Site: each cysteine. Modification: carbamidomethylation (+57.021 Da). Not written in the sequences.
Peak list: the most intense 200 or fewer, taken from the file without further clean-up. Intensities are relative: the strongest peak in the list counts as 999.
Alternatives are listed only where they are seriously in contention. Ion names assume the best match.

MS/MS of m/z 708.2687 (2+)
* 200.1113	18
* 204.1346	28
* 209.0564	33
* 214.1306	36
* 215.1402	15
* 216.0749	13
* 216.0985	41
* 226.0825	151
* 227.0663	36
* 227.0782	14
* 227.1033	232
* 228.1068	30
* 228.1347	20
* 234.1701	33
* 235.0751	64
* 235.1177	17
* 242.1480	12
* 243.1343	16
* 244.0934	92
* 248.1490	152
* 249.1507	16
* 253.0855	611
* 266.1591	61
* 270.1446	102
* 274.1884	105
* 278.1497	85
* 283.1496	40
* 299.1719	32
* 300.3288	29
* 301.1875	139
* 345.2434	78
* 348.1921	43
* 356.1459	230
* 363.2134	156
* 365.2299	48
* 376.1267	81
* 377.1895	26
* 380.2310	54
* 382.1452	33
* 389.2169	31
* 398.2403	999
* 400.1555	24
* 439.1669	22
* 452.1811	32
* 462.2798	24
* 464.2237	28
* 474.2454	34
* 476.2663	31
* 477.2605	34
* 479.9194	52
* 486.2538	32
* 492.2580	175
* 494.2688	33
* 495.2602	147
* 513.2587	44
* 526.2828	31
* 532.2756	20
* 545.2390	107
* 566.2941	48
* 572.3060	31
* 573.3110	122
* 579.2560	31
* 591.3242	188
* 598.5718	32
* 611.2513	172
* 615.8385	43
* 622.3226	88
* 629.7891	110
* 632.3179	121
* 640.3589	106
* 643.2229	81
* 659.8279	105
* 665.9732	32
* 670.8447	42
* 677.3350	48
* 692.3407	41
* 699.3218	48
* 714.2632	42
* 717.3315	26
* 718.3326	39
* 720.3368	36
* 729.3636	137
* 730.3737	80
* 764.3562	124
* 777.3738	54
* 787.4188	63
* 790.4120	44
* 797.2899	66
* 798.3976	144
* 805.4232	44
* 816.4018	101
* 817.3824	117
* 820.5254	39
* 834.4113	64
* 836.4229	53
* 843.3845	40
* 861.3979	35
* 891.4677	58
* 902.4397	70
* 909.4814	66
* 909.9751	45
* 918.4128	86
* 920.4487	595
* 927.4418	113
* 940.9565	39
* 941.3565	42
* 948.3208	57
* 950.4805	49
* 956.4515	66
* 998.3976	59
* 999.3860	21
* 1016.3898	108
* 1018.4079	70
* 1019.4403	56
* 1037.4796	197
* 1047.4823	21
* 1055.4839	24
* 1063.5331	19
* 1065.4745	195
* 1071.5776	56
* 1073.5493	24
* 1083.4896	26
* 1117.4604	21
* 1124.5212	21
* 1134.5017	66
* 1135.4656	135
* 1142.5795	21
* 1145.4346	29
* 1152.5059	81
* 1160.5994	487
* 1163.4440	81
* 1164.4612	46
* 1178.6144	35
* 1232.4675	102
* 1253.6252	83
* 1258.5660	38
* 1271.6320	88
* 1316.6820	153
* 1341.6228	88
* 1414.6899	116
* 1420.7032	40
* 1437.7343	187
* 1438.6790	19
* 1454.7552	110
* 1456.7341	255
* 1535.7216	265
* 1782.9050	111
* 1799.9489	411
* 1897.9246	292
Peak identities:
y2 +SM(ox) 253.0855
y3 +F 400.1555
b2 +RG 214.1306
b5 +S(ph)FD 643.2229
b6 +A 714.2632
b10 1016.3898
b11 +F 1163.4440
y2-H2O 235.0751
y3-H2O 382.1452
y4-H2O 439.1669
b3-H3PO4 283.1496
b5-H3PO4 545.2390
b7-H3PO4 717.3315
b7-H2O 797.2899
b9-H3PO4 861.3979
b9-H2O 941.3565
b10-H3PO4 918.4128
b11-H3PO4 1065.4745
b11-H2O 1145.4346
b12-H3PO4 1152.5059
b12-H2O 1232.4675
a11 1135.4656
Likeliest peptide: RGS(ph)FDATGSGFSM(ox)
Est. probability: 90%
Competing matches: none in contention
Chemical formula: C55H83N16O24PS | Monoisotopic mass: 1414.5224 Da | Intensity explained: 15% | Cleavages seen: 5 of 12 | Source protein: Plectin (PLEC, Q15149) | Protein's organism: Homo sapiens | Neutral mass: 1414.523 Da

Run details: Taxon: Homo sapiens. The proteins were cleaved with trypsin. MS used: Q Exactive HF-X. Peaks come from MaxQuant's processed lists, in which most multiply charged fragments are given as 1+.